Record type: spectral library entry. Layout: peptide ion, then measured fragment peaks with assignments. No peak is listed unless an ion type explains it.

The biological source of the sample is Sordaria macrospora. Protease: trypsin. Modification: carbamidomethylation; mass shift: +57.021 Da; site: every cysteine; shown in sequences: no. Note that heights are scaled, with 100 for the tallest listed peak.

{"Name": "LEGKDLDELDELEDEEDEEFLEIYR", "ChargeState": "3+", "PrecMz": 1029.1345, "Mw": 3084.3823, "peaks": [[215.139,22,"a2"],[217.082,8,"int DE-CO"],[243.134,28,"b2"],[245.077,37,"int DE"],[338.182,44,"y2"],[356.109,12,"int EDE-H2O"],[358.161,26,"int LDE"],[374.119,16,"int EDE"],[451.266,45,"y3"],[487.204,8,"int ELDE"],[580.310,65,"y4"],[656.363,14,"b6"],[693.394,52,"y5"],[771.386,25,"b7"],[840.463,83,"y6"],[900.431,30,"b8"],[969.504,66,"y7"],[1013.518,23,"b9"],[1080.528,13,"y8-H2O"],[1098.546,56,"y8"],[1128.543,53,"b10"],[1213.577,100,"y9"],[1239.571,11,"b11-H2O"],[1257.587,81,"b11"],[1324.617,11,"y10-H2O"],[1342.620,36,"y10"],[1370.659,12,"b12"],[1453.651,15,"y11-H2O"],[1471.669,19,"y11"],[1499.715,14,"b13"],[1586.685,35,"y12"],[1697.706,9,"y13-H2O"],[1715.732,22,"y13"]]}
Est. probability: 99%

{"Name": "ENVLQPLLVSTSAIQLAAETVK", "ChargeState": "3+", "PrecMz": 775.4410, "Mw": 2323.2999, "peaks": [[187.107,13,"int VS"],[211.144,17,"int PL"],[226.082,25,"b2-H2O"],[242.151,25,"int LQ"],[244.092,52,"b2"],[324.227,54,"int PLL"],[325.150,60,"b3-H2O"],[343.160,69,"b3"],[347.229,24,"y3"],[423.294,16,"int PLLV"],[438.235,19,"b4-H2O"],[456.246,22,"b4"],[547.304,45,"y5"],[584.303,28,"b5"],[618.338,77,"y6"],[731.430,33,"y7"],[794.453,18,"b7"],[842.455,22,"y8-NH3"],[859.478,68,"y8"],[972.565,100,"y9"],[1130.621,45,"y11"],[1318.719,61,"y13"]]}
Est. probability: 99%

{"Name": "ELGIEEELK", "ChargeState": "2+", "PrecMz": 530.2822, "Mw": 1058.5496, "peaks": [[84.045,6,"imm E-H2O"],[84.081,5,"imm K-NH3"],[86.097,82,"imm L/I"],[102.055,9,"a1"],[129.102,10,"y1-H2O"],[130.086,8,"y1-NH3"],[147.113,20,"y1"],[215.139,80,"a2"],[225.123,26,"b2-H2O"],[241.081,7,"int EE-H2O"],[242.186,3,"y2-H2O"],[243.134,13,"b2"],[259.092,9,"int EE"],[260.197,26,"y2"],[282.145,3,"b3-H2O"],[300.155,8,"b3"],[370.123,8,"int EEE-H2O"],[371.227,10,"y3-H2O"],[388.135,15,"int EEE"],[389.239,9,"y3"],[395.229,7,"b4-H2O"],[500.272,6,"y4-H2O"],[501.215,3,"int IEEE"],[518.281,23,"y4"],[524.271,3,"b5-H2O"],[629.314,25,"y5-H2O"],[647.324,100,"y5"],[760.405,8,"y6"],[817.430,72,"y7"]]}
Est. probability: 99%

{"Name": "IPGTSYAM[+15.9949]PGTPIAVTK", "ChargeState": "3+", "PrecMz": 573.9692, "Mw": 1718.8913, "peaks": [[129.103,24,"y1-H2O"],[136.076,19,"imm Y"],[147.113,15,"y1"],[155.082,17,"int PG"],[183.149,17,"a2"],[201.124,11,"y4-NH3²⁺"],[211.144,14,"b2"],[238.119,16,"int PGT-H2O"],[248.161,21,"y2"],[256.130,29,"int PGT"],[282.182,24,"int PIA"],[343.161,13,"int PGTS"],[381.251,14,"int PIAV"],[418.268,22,"y4"],[506.223,12,"int PGTSY"],[577.261,38,"int PGTSYA"],[628.404,81,"y6"],[662.353,16,"a7"],[672.332,10,"b7-H2O"],[690.348,100,"b7"],[711.440,25,"y7-H2O"],[768.464,10,"y8-H2O"],[837.385,29,"b8"],[865.517,66,"y9-H2O"],[883.527,66,"y9"]]}
Est. probability: 99%